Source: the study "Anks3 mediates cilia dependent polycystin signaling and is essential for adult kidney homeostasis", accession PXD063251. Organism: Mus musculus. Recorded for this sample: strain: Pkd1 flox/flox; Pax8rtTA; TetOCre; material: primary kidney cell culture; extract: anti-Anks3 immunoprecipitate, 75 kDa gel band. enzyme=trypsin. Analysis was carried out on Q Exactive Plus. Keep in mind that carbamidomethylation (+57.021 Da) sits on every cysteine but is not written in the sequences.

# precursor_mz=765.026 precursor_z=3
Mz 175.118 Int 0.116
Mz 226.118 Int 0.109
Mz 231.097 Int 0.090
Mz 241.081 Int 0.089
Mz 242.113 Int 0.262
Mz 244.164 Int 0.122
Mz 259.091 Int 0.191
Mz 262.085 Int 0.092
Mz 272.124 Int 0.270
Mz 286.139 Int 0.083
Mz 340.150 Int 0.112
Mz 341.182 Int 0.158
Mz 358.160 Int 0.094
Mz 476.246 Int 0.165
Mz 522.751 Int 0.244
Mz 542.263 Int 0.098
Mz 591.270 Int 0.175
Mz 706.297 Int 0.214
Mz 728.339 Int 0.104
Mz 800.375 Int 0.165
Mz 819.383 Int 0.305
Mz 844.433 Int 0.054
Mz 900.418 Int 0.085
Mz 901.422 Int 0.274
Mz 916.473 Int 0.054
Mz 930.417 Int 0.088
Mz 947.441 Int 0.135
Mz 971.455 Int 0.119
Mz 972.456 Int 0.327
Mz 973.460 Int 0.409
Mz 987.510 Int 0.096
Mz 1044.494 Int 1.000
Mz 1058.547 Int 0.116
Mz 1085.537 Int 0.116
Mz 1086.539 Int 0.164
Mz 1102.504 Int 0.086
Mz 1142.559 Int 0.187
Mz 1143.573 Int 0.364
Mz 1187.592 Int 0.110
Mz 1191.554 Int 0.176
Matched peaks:
175.118: y1 +R
476.246: y4 +EAT
591.270: y5 +D
706.297: y6 +D
819.383: y7 +L
947.441: y8 +Q
1044.494: y9 +P
522.751: y9++
1191.554: y10 +F
259.091: b2 +EE
358.160: b3 +V
728.339: b6 +LQE
1102.504: b9 +LNM[Oxidation]
930.417: y8-NH3
241.081: b2-H2O
340.150: b3-H2O
231.097: a2
226.118: internal PQ
262.085: internal NM[Oxidation]
Plausible peptides:
1. EEVLQELNM[Oxidation]FPQLDDEATR (99%)
Modified residues: oxidation on M9; Molecular formula: C97H153N25O37S; Theoretical neutral mass: 2292.0580 Da; Explained intensity: 50%; Cleavages seen: 11 of 18; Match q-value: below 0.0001; Protein: Guanine nucleotide-binding protein-like 3-like protein (Gnl3l, Q6PGG6); Protein positions: 96-114; Measured neutral mass: 2292.056 Da; Residues whose order the peaks leave open: L4-E6, L7-M9, E16-T18